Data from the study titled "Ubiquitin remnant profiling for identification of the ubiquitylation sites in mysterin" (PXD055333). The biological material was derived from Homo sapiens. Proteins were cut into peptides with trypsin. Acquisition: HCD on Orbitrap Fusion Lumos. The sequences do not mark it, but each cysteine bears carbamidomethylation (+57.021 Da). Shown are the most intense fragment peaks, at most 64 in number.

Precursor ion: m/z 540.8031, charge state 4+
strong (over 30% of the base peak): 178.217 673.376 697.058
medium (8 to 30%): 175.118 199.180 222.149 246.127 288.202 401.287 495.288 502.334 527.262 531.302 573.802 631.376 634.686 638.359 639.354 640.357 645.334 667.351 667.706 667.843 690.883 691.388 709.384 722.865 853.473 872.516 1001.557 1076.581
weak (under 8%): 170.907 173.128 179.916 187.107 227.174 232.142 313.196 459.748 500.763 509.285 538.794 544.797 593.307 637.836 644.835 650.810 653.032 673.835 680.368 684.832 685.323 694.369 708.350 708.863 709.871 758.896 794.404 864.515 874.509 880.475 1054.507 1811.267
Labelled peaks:
175.118: y1
288.202: y2
401.287: y3
502.334: y4
631.376: y5
872.516: y8
1001.557: y9
690.883: y11^2
853.473: y14^2
640.357: y16^3
673.376: y17^3
697.058: y18^3
644.835: b11^2
708.863: b13^2
880.475: b16^2
199.180: int. LL-CO
227.174: int. LL
313.196: int. VGR
691.388: y11^2 13C
Interpretation: AAVGRPLDK(gg)HEGALETLLR [confident, 98%]
Mods: a diglycine remnant of ubiquitin on K9 | Explained intensity: 47% | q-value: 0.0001 | Protein match: Programmed cell death 6-interacting protein (PDCD6IP, Q8WUM4) | Protein's organism: Homo sapiens | Order taken from the database: G4-R5, P6-D8, K9-H10, G12-A13